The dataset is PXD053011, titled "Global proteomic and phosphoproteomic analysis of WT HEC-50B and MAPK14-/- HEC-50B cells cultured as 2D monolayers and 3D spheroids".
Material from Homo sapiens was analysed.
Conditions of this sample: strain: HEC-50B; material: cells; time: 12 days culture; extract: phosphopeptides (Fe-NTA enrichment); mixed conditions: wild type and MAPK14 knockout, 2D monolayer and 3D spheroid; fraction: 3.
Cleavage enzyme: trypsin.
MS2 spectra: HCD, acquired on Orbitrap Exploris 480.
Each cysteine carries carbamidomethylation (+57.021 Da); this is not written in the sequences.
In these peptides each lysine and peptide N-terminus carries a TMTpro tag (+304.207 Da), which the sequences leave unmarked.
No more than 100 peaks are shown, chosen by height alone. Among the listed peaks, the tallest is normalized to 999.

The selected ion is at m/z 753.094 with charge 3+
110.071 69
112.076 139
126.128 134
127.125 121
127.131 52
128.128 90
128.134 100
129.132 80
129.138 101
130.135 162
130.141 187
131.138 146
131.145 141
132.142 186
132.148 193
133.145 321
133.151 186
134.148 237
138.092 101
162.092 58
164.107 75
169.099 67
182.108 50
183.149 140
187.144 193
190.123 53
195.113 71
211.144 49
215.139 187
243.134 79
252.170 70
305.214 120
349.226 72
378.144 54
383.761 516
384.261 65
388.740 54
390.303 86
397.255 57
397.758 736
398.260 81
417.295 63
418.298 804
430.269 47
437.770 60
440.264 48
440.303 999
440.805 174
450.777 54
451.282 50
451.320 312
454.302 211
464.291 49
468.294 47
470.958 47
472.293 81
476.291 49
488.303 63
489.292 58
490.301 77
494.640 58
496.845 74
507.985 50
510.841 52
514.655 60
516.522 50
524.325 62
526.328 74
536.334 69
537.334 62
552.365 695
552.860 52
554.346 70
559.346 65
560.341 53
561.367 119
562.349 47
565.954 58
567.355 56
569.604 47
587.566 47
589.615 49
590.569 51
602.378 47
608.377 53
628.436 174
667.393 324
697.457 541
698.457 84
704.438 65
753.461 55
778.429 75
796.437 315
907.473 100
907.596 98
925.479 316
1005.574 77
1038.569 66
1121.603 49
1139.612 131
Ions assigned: y1 (451.320), y2 (552.365), y3 (667.393), y4 (796.437), y5 (925.479), y6 (1038.569), y7 (1139.612), b1 (418.298), b3 (628.436), b6 (1005.574), y4-H2O (778.429), y5-H2O (907.473), y7-H2O (1121.603), b4-H3PO4 (697.457), b6-H3PO4 (907.596), a1 (390.303), internal PLS[Phospho] (378.144), tag ion (305.214), tag reporter (126.128), tag reporter (127.125), tag reporter (127.131), tag reporter (128.128), tag reporter (128.134), tag reporter (129.132), tag reporter (129.138), tag reporter (130.135), tag reporter (130.141), tag reporter (131.138), tag reporter (131.145), tag reporter (132.142), tag reporter (132.148), tag reporter (133.145), tag reporter (133.151), tag reporter (134.148), b4-H3PO4 13C (698.457)
Likeliest peptide: LPLS[Phospho]PIITLEEDTK
Estimated probability: 99%
PTMs: phosphorylation on S4
Molecular formula: C87[13C]14H172N17[15N]4O33P
Matched intensity: 51%
Species: Homo sapiens
Observed mass: 2256.260 Da